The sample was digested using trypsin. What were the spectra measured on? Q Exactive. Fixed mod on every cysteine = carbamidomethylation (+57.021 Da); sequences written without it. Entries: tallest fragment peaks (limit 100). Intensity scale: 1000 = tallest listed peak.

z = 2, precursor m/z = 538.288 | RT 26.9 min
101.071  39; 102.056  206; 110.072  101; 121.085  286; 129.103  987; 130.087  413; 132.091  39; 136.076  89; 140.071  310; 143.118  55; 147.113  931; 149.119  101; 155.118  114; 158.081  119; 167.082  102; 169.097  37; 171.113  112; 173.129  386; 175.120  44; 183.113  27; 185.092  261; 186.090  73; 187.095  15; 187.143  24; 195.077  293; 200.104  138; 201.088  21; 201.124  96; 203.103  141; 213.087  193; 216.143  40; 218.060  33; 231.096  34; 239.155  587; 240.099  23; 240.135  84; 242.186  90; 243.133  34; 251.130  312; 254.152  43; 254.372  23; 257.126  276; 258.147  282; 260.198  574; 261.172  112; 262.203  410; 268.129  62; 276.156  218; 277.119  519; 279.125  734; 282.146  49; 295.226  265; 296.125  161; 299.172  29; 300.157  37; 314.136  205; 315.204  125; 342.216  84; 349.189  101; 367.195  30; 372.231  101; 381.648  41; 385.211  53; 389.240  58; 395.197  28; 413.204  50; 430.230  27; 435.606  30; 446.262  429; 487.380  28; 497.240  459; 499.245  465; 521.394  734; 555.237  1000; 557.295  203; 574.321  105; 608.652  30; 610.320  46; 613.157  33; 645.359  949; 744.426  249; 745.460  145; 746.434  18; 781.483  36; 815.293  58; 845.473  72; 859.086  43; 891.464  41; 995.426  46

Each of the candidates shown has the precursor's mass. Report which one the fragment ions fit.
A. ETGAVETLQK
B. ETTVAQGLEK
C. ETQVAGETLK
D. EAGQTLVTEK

ETTVAQGLEK (B). Match counts for b and y ions: 3 for A, 9 for B, 4 for C and 3 for D.

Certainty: 99%
Peak identities: y1-H2O 129.103 | y6 645.359 | y1 147.113 | y4 446.262 | y1-NH3 130.087 | y2-H2O 258.147 | int AQG 257.126 | y7 744.426 | y2 276.156 | a1 102.056 | b3-H2O 314.136 | y5-NH3 557.295 | b2-H2O 213.087 | a2 203.103 | y5 574.321 | y8 845.473 | y3 389.240 | b4-H2O 413.204 | int GLE-H2O 282.146 | Q immonium 101.071 | int GLE 300.157 | b2 231.096 | int VAQ 299.172